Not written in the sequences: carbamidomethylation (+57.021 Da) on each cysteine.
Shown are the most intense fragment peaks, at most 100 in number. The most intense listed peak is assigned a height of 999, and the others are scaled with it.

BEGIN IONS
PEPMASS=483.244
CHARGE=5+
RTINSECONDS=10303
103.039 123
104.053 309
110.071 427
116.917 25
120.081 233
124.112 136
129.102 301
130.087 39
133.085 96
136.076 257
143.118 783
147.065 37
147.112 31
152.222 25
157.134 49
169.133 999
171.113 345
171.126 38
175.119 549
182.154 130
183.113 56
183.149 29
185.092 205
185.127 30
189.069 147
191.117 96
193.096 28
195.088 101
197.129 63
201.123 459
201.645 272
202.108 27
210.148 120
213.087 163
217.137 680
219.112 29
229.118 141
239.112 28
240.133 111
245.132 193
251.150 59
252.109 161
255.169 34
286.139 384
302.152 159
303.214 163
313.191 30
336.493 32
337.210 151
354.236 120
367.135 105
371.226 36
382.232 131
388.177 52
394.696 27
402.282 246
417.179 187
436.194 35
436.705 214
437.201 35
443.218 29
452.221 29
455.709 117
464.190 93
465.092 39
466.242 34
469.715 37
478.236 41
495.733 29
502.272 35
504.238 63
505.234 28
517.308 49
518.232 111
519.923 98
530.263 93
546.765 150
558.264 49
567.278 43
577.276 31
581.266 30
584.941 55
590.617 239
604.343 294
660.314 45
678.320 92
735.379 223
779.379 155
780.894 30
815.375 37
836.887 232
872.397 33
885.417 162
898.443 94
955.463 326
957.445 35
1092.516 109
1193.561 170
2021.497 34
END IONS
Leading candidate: IMGLDLPDGGHLTHGYMSDVKR
Assignment confidence: near certain, 99%
Molecular formula: C104H166N30O32S2
Explained intensity: 66%
Bond coverage: 16 of 21
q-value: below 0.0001
Taxon: Homo sapiens
Residues the ladder does not order: I1-M2, L4-D5, G9-L12
Matched peaks: 175.119 y1, 303.214 y2, 402.282 y3, 201.645 y3++, 517.308 y4, 604.343 y5, 735.379 y6, 898.443 y7, 955.463 y8, 478.236 y8++, 1092.516 y9, 546.765 y9++, 1193.561 y10, 779.379 y14++, 519.923 y14+++, 836.887 y15++, 558.264 y15+++, 885.417 y16++, 590.617 y16+++, 245.132 b2, 302.152 b3, 530.263 b5, 217.137 a2, 502.272 a5, 143.118 internal GL-CO, 171.113 internal GL, 185.092 internal PD-CO, 189.069 internal MG, 195.088 internal GH, 201.123 internal LD-CO, 213.087 internal PD, 229.118 internal LD, 239.112 internal TH, 251.150 internal HL, 252.109 internal GGH, 286.139 internal GLD, 367.135 internal DGGH, 417.179 internal MGLD, 464.190 internal PDGGH, 104.053 M immonium, 110.071 H immonium, 136.076 Y immonium

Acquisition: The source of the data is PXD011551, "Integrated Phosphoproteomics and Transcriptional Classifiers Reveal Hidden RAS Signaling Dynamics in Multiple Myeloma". Source species: Homo sapiens. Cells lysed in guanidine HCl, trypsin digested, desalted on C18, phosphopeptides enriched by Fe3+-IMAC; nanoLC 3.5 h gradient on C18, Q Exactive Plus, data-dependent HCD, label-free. Recorded for this sample: health: multiple myeloma; strain: AMO-1; extract: phosphopeptide enrichment (Fe3+-IMAC). Cleaved with trypsin. Instrument and fragmentation method: Q Exactive Plus, HCD.